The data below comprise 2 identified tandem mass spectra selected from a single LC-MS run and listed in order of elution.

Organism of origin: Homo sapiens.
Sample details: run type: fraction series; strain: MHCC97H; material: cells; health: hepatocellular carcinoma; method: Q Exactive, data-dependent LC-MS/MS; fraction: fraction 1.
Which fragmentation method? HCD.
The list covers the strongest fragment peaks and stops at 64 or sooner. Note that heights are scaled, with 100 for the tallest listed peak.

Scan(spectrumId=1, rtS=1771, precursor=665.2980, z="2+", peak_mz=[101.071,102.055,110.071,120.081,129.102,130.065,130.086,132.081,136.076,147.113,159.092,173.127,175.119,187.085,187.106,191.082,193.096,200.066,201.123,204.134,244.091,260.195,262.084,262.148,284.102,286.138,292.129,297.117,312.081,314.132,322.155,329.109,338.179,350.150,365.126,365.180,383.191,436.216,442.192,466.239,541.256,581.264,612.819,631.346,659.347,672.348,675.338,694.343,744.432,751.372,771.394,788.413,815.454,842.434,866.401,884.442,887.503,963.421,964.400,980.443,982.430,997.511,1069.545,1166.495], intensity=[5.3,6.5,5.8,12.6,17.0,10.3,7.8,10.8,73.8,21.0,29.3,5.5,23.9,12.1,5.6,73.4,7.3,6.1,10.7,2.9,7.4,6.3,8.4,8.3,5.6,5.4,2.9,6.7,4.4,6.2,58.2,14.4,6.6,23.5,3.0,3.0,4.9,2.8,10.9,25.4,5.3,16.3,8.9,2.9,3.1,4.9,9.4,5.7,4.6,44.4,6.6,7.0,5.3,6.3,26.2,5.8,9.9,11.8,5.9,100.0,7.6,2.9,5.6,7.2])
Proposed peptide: YWNDGLDQYR
Conf.: confident, 99%
Calculated mass: 1328.5786 Da; Share of listed intensity explained: 53%; Bonds covered: 8 of 9; Organism: Homo sapiens; Stretches of unproven order: Y1-W2
Matched peaks: 101.07: immonium Q; 136.08: immonium Y; 159.09: immonium W; 175.12: y1; 244.09: int(DQ); 286.14: int(DGL); 292.13: int(QY); 322.16: a2; 338.18: y2; 350.15: b2; 466.24: y3; 581.26: y4; 694.34: y5; 751.37: y6; 866.40: y7; 963.42: y8-NH3; 980.44: y8

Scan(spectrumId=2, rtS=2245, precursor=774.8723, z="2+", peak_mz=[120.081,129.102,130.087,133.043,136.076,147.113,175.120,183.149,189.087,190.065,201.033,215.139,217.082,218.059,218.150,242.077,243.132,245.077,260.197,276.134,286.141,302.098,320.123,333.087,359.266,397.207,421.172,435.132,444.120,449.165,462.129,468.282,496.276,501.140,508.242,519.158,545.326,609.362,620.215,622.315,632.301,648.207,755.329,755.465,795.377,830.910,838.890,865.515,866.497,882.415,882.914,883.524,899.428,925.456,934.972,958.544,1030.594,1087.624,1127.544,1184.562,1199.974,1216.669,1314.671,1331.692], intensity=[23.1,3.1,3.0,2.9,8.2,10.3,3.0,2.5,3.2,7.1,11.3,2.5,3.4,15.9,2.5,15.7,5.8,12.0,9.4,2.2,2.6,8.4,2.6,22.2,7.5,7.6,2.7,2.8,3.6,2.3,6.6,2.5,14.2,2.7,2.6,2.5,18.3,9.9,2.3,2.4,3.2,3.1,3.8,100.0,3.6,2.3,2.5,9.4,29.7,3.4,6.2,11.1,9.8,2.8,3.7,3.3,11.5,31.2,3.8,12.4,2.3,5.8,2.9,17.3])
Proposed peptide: GC(+57.02)DEGFQPLGEVIK
Conf.: confident, 99%
Calculated mass: 1547.7290 Da; Share of listed intensity explained: 76%; Bonds covered: 10 of 13; Organism: Homo sapiens; Stretches of unproven order: G1-C2, P8-L9, G10-E11
Matched peaks: 120.08: immonium F; 129.10: y1-H2O; 130.09: y1-NH3; 133.04: immonium C(cam); 147.11: y1; 190.07: a2; 217.08: int(DE-CO); 218.06: b2; 245.08: int(DE); 260.20: y2; 276.13: int(FQ); 286.14: int(GEV); 302.10: int(DEG); 333.09: b3; 359.27: y3; 397.21: int(PLGE); 444.12: b4-H2O; 449.17: int(DEGF); 462.13: b4; 496.28: int(PLGEV); 501.14: b5-H2O; 519.16: b5; 545.33: y5; 609.36: int(PLGEVI); 648.21: b6-H2O; 755.47: y7; 865.52: y8-H2O; 866.50: y8-NH3; 883.52: y8; 1030.59: y9; 1087.62: y10; 1216.67: y11; 1314.67: y12-NH3; 1331.69: y12